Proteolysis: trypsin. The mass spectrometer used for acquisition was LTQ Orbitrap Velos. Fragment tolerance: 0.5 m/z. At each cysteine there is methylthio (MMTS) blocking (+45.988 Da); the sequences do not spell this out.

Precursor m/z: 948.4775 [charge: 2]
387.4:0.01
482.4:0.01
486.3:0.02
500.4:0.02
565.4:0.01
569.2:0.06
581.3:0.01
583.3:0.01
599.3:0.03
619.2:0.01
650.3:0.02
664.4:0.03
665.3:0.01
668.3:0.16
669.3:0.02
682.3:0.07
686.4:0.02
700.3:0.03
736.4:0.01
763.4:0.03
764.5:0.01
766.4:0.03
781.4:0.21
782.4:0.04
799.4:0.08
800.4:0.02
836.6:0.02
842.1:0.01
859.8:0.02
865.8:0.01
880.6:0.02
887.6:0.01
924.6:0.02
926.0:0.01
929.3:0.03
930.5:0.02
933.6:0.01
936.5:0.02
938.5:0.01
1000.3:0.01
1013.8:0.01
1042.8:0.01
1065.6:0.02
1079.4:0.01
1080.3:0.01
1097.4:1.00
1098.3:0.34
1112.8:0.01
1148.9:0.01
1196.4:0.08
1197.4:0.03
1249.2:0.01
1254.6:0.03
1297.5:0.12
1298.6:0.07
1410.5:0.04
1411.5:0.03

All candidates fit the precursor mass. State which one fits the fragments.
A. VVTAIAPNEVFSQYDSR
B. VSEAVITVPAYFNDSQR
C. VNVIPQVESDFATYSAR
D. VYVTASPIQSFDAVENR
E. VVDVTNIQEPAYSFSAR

B

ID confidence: secure, 99%
Peak labels: 766.4 -> y6 | 929.3 -> y7 | 1097.4 -> y9 | 1196.4 -> y10 | 1297.5 -> y11 | 1410.5 -> y12 | 599.3 -> b6 | 700.3 -> b7 | 799.4 -> b8 | 682.3 -> b7-H2O | 781.4 -> b8-H2O | 782.4 -> b8-H2O M+1 | 800.4 -> b8 M+1 | 930.5 -> y7 M+1 | 1098.3 -> y9 M+1 | 1197.4 -> y10 M+1 | 1298.6 -> y11 M+1 | 1411.5 -> y12 M+1